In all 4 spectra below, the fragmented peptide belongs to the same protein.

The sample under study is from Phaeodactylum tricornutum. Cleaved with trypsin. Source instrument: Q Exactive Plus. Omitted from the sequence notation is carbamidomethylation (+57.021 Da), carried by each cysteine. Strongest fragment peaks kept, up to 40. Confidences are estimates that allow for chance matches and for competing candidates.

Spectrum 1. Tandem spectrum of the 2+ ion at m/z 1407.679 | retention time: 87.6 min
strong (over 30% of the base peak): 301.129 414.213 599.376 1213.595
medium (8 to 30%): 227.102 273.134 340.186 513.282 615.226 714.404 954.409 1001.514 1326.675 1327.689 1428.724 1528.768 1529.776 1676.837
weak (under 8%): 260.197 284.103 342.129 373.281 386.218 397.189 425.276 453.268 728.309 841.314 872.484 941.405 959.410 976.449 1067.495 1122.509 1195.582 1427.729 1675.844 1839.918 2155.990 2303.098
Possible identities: {"NWLVFDNSYFTTIPDESADPELLK": "99%"}
Explained peaks:
y5	599.376
y11	1213.595
b3	414.213
b2	301.129
internal PDESAD	615.226
a2	273.134
b4	513.282
internal PEL	340.186
y13 M+1	1428.724
y14 M+1	1529.776
y15 M+1	1676.837
y6	714.404
y14	1528.768
y9	1001.514
y12 M+1	1327.689
internal PE	227.102
y12	1326.675
internal PELL	453.268
y13	1427.729
y3	373.281
y15	1675.844
internal PDE	342.129
y2	260.197
b3-NH3	397.189
a3	386.218
y11-H2O	1195.582
b2-NH3	284.103
b8	976.449

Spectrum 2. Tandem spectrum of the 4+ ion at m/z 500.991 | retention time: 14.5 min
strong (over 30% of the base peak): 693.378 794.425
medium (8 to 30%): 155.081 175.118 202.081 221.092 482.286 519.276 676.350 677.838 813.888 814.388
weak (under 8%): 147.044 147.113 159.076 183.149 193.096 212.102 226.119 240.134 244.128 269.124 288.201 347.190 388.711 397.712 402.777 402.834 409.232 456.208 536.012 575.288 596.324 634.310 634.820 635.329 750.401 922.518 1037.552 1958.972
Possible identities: {"YGGPGGSASTEDKTPNGHLR": "99%"}
Explained peaks:
y6	693.378
y7	794.425
b2	221.092
y1	175.118
y4	482.286
internal GP	155.081
y16^2+ M+1	814.388
y16^2+	813.888
y12^2+	677.838
y9^2+	519.276
internal GGS	202.081
y6-NH3	676.350
internal PNG	269.124
internal DK	244.128
internal PN	212.102
y6^2+	347.190
y7-H2O^2+	388.711
y5	596.324
y9	1037.552
y17^3+	575.288
internal SA	159.076
y8	922.518
y7^2+	397.712
a2	193.096
y2	288.201

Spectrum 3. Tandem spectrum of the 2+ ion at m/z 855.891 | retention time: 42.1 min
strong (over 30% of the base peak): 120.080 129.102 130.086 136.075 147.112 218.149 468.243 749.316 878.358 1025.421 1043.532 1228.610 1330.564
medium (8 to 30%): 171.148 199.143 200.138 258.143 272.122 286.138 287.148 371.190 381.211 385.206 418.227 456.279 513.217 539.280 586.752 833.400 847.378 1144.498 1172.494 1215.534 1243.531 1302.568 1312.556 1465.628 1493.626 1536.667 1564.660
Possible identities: {"FRDSQDEFFASYAK": "99%"}
Explained peaks:
imm. F	120.080
imm. Y	136.075
y2	218.149
y1-H2O	129.102
y1	147.112
b8	1025.421
y1-NH3	130.086
b6	749.316
b11	1330.564
b7	878.358
y4	468.243
b11-H2O	1312.556
a12	1465.628
y3	381.211
b10	1243.531
b9	1172.494
y5	539.280
a13	1536.667
b8^2+	513.217
a10	1215.534
b13	1564.660
a9	1144.498
b12	1493.626
y2-H2O	200.138
b2-NH3	287.148
a11	1302.568
prec-NH3^2+	847.378
b9^2+	586.752

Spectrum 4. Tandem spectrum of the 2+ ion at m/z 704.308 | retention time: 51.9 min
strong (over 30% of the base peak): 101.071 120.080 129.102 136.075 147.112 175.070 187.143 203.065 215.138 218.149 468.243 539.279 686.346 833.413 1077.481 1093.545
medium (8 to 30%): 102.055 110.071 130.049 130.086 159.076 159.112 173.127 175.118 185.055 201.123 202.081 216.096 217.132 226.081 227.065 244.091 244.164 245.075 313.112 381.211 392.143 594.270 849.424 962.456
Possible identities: {"DSQDEFFASYAK": "99%"}
Explained peaks:
imm. F	120.080
imm. Q	101.071
y1-H2O	129.102
imm. Y	136.075
y6	686.346
y4	468.243
y7	833.413
y1	147.112
a2	175.070
y5	539.279
y2	218.149
y9	1077.481
b2	203.065
internal QD	244.091
b2-H2O	185.055
b3-H2O	313.112
y3	381.211
y1-NH3	130.086
y8	962.456
imm. E	102.055
internal DE	245.075
internal DEF	392.143
y2-NH3	201.123
internal SQ	216.096
internal DE-H2O	227.065
internal AS	159.076
y10-H2O^2+	594.270

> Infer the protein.
Plant heme peroxidase family profile domain-containing protein (PHATRDRAFT_47395, B7G386).

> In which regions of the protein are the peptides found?
YGGPGGSASTEDKTPNGHLR (175-194), NWLVFDNSYFTTIPDESADPELLK (259-282), FRDSQDEFFASYAK (302-315), DSQDEFFASYAK (304-315).

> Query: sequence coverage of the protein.
Together they cover 58 out of 331 residues (18%).